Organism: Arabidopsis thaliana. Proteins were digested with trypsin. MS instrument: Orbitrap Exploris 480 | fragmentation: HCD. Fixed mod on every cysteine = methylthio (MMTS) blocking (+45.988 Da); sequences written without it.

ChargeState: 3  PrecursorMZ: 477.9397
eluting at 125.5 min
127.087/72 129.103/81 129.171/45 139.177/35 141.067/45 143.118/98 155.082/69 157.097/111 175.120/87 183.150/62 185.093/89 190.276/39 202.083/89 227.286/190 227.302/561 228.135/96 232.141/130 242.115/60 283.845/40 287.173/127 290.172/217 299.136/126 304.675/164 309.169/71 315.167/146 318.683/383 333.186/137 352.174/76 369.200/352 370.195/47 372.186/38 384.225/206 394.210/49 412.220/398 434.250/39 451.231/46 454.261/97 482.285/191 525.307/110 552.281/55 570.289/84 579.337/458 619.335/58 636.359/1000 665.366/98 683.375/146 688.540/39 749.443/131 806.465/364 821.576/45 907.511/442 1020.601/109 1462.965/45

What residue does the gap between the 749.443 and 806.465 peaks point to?
A residue mass of 57.021, that of glycine (G), matches the observed gap of 57.022.

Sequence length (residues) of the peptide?
Residue count: 15.

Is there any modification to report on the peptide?
No, there is none to report.

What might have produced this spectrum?
PSGGIITGIGPIHGR (0.99)

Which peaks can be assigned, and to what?
- 175.120: y1
- 232.141: y2
- 369.200: y3
- 482.285: y4
- 579.337: y5
- 290.172: y5²⁺
- 636.359: y6
- 318.683: y6²⁺
- 749.443: y7
- 806.465: y8
- 907.511: y9
- 454.261: y9²⁺
- 1020.601: y10
- 185.093: b2
- 242.115: b3
- 299.136: b4
- 412.220: b5
- 525.307: b6
- 683.375: b8
- 352.174: y3-NH3
- 619.335: y6-NH3
- 394.210: b5-H2O
- 665.366: b8-H2O
- 157.097: a2
- 384.225: a5
- 127.087: int. GP-CO
- 155.082: int. GP
- 202.083: int. SGG
- 228.135: int. GGI
- 315.167: int. SGGI